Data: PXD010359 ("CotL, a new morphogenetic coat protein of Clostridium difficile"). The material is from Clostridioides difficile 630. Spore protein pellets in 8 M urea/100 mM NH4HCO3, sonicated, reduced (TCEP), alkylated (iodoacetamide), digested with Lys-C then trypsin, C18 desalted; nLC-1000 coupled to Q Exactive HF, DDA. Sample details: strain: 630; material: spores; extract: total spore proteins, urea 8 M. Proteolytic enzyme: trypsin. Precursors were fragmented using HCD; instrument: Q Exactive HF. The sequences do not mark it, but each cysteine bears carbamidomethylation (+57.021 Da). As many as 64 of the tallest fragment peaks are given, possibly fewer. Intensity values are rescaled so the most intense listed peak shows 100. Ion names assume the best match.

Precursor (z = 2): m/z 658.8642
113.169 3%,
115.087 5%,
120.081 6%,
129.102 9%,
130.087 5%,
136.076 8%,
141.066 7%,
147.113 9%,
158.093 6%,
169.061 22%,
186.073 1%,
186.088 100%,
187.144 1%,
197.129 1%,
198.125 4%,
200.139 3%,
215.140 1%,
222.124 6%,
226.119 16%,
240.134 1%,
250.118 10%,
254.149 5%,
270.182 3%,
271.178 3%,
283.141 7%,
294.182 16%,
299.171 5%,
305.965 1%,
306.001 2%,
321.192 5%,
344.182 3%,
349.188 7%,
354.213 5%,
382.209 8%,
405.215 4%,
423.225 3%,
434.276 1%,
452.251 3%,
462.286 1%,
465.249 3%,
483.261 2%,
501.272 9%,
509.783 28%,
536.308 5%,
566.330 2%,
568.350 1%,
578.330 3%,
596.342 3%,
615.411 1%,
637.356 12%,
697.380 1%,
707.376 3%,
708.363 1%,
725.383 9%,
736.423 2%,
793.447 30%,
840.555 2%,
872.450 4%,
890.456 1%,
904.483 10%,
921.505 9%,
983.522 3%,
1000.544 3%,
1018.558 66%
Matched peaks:
147.113 → y1
294.182 → y2
423.225 → y3
536.308 → y4
637.356 → y5
736.423 → y6
793.447 → y7
921.505 → y8
1018.558 → y9
509.783 → y9++
566.330 → y10++
186.088 → b2
299.171 → b3
129.102 → y1-H2O
130.087 → y1-NH3
405.215 → y3-H2O
904.483 → y8-NH3
452.251 → y8-H2O++
1000.544 → y9-H2O
501.272 → y9-NH3++
169.061 → b2-NH3
158.093 → a2
271.178 → a3
187.144 → internal TL-CO
197.129 → internal TL-H2O
198.125 → internal PQ-CO
215.140 → internal TL
226.119 → internal PQ
283.141 → internal PQG
344.182 → internal TLE
382.209 → internal PQGV
596.342 → internal PQGVTL
120.081 → F immonium
Candidate sequences:
  ANIPQGVTLEFK (leaning, 70%)
  ANIPQGVTIEFK (doubtful, 30%)
Precursor neutral mass: 1315.714 Da